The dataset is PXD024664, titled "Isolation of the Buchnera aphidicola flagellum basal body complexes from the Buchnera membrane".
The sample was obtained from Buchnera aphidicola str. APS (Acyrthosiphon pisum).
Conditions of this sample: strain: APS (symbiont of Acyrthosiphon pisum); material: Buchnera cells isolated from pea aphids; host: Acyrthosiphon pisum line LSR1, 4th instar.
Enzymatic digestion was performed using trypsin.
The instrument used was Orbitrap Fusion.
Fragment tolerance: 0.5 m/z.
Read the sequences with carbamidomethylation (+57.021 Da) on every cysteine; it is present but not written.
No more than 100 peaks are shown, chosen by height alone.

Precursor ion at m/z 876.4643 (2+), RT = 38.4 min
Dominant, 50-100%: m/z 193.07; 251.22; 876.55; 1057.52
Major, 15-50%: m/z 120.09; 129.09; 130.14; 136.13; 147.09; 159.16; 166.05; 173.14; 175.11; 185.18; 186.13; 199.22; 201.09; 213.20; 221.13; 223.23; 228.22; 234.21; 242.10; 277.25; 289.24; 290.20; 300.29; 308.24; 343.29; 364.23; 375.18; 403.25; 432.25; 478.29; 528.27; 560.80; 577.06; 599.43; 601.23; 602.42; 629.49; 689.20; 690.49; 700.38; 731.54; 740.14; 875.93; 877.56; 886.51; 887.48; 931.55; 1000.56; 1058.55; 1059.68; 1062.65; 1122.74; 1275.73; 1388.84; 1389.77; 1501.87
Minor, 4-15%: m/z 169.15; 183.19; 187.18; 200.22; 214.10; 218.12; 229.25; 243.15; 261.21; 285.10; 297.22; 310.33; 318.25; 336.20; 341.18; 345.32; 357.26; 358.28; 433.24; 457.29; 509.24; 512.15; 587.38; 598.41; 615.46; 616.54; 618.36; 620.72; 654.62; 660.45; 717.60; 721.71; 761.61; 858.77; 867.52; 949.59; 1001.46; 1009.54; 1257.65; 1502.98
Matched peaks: 175.11 (y1 +R), 618.36 (y5), 931.55 (y8 +NQA), 1062.65 (y9 +M), 1275.73 (y11 +NV), 1388.84 (y12 +L), 1501.87 (y13 +I), 251.22 (b2 +LH), 364.23 (b3 +I), 690.49 (b6 +LNV), 1257.65 (y11-H2O), 223.23 (a2), 336.20 (a3), 867.52 (parent-H2O 2+), 1389.77 (y12 isotope), 1502.98 (y13 isotope)
Interpretation: LHILNVMNQALNESR
Certainty: near certain, 99%
Theoretical neutral mass: 1750.9148 Da; Mass error: -0.5 ppm; Backbone bonds with an ion: 7 of 14; Protein: Polyribonucleotide nucleotidyltransferase (pnp, P57454); Residues: 531-545; Measured neutral mass: 1750.914 Da; Order not fixed by the main ion series: L1-H2, N5-V6, N8-A10, L11-S14